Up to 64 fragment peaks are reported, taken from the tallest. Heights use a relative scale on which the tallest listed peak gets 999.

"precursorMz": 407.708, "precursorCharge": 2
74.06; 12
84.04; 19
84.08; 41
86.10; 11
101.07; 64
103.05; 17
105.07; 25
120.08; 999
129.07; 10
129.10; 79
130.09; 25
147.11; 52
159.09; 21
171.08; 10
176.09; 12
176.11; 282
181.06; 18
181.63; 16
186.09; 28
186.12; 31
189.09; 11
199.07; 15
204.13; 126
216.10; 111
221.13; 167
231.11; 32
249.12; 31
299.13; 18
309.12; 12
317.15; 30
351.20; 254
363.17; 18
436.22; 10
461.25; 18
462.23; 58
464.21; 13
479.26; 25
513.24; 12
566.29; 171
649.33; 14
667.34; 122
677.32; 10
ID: FTSQFGK, 99%
Mods: none; Formula: C38H55N9O11; Theoretical neutral mass: 813.4021 Da; Explained intensity: 84%; Bond coverage: 6 of 6; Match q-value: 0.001; Precursor neutral mass: 813.401 Da; Order not fixed by the main ion series: none
Peak assignments:
ion	m/z
immonium F	120.08
y3	351.20
y5	566.29
a2	221.13
y2	204.13
y6	667.34
internal SQ	216.10
y1-H2O	129.10
immonium Q	101.07
y4-NH3	462.23
y1	147.11
immonium K-NH3	84.08
b2-H2O	231.11
y2-H2O	186.12
b2	249.12
internal TSQ	317.15
y1-NH3	130.09
y4	479.26
immonium Q-NH3	84.04
internal SQF	363.17
y4-H2O	461.25
internal TSQ-H2O	299.13
y6-H2O	649.33
b4	464.21
immonium T	74.06
internal TS	189.09
internal TS-H2O	171.08
a4	436.22

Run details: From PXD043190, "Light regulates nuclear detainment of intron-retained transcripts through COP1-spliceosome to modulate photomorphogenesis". Sample species: Arabidopsis thaliana. Recorded for this sample: genotype: DCS1 overexpression (YFP tag); treatment: immunoprecipitation bait DCS1 (YFP tag). The digest was prepared with trypsin. Mass spectrometer: Orbitrap Fusion. Fragmentation method: HCD.